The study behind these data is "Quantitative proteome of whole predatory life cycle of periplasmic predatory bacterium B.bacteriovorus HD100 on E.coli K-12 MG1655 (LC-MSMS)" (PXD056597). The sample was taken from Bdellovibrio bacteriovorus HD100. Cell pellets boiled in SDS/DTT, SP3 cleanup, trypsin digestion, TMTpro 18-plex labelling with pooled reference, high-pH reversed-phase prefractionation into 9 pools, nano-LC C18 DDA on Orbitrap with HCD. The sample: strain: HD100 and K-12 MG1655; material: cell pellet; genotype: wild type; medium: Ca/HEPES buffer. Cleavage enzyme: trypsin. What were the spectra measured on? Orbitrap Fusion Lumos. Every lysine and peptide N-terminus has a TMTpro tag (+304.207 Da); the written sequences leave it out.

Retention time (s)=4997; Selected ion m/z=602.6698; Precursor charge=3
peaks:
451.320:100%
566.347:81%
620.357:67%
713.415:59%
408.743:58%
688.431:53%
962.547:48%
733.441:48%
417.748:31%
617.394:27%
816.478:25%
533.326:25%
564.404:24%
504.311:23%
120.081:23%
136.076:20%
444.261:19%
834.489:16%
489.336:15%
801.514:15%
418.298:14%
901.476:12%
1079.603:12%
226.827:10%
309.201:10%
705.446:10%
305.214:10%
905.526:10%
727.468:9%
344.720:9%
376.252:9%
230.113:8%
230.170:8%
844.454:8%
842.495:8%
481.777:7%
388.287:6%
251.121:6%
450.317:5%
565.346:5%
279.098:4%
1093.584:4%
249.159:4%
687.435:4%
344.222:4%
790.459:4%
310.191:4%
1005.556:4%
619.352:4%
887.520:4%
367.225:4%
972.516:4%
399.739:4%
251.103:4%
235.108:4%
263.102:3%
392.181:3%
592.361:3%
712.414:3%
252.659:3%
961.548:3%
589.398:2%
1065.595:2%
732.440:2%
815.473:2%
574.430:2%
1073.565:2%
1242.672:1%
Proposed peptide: IDSITAGMFDK
P(correct): 80%
Other possibilities: LDSITAGMFDK 20%
These differ only by I and L, which have the same mass.
Precursor neutral mass: 1804.988 Da
Peak identities under the best match: 120.081 [F immonium], 230.113 [internal TAG], 235.108 [internal FD-CO], 263.102 [internal FD], 305.214 [tag ion], 418.298 [b1], 451.320 [y1], 533.326 [b2], 566.347 [y2], 592.361 [a3], 620.357 [b3], 705.446 [a4], 713.415 [y3], 733.441 [b4], 816.478 [b5-H2O], 834.489 [b5], 844.454 [y4], 887.520 [b6-H2O], 901.476 [y5], 905.526 [b6], 962.547 [b7], 972.516 [y6], 1065.595 [a8], 1073.565 [y7], 1093.584 [b8]
Probable second peptide in the scan: AQLAIYDYIK [z=3] - 504.311 [b2], 564.404 [y2], 617.394 [b3], 688.431 [b4], 727.468 [y3], 801.514 [b5], 842.495 [y4], 1005.556 [y5], 1079.603 [b7], 1242.672 [b8]